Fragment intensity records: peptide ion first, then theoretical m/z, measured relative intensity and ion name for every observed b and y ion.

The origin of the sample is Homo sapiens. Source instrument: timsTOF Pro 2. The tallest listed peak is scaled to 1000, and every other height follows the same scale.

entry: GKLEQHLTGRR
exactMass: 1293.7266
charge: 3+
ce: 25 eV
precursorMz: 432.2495
# mass/charge,abundance,label
370.220,161,y6++
434.249,429,y7++
489.289,309,y4
498.770,651,y8++
555.312,1000,y9++
556.309,497,b5
602.373,148,y5
693.368,141,b6
739.432,74,y6

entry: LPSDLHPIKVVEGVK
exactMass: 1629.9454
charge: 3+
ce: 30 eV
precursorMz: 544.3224
# mass/charge,abundance,label
413.203,1000,b4
484.811,871,y9++
609.882,968,y11++
630.382,194,y6
667.396,355,y12++
710.912,597,y13++
758.477,693,y7
759.438,194,y14++
871.561,629,y8
968.614,629,y9
1105.673,177,y10

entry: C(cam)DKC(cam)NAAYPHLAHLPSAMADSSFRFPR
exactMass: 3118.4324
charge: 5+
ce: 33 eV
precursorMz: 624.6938
# mass/charge,abundance,label
375.139,588,b6++
404.160,343,b3
419.240,333,y3
448.741,774,y7++
492.189,696,b8++
506.254,323,y8++
541.773,941,y9++
564.190,471,b4
575.341,265,y4
607.293,1000,y10++
609.245,529,b10++
642.811,510,y11++
665.787,539,b11++
678.233,363,b5
686.327,471,y12++
734.854,971,y13++
749.271,676,b6
769.835,431,b13++
791.396,745,y14++
820.308,471,b7
859.925,618,y15++
896.474,461,y7
951.986,108,y17++
983.371,353,b8

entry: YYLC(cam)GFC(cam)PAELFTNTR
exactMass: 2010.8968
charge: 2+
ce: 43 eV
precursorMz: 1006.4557
# mass/charge,abundance,label
327.134,712,b2
440.218,850,b3
491.257,300,y4
600.249,538,b4
638.326,725,y5
751.410,137,y6
804.339,800,b6
964.369,125,b7
1048.542,1000,y9
1208.573,700,y10
1374.586,275,b11
1412.663,575,y12
1572.693,150,y13

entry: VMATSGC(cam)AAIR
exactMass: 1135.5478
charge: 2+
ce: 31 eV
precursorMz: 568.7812
# mass/charge,abundance,label
647.329,396,y6
734.361,264,y7
835.409,1000,y8
906.446,583,y9
962.443,802,b10